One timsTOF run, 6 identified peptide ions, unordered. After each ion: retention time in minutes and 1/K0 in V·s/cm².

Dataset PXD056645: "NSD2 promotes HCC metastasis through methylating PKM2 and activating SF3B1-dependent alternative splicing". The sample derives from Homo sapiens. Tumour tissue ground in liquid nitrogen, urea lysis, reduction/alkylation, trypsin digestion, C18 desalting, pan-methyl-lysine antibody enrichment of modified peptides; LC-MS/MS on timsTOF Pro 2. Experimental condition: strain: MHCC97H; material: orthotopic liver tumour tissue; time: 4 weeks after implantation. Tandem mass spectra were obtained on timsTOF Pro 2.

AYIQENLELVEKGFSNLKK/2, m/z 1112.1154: 48.1 min, 1/K0 1.301
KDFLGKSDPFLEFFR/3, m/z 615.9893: 54.7 min, 1/K0 0.831
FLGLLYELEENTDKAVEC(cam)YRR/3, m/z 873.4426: 54.6 min, 1/K0 0.985
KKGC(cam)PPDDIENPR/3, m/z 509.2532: 9.3 min, 1/K0 0.796
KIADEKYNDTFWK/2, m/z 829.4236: 24.1 min, 1/K0 1.081
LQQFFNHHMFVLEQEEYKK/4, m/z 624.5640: 36.4 min, 1/K0 0.875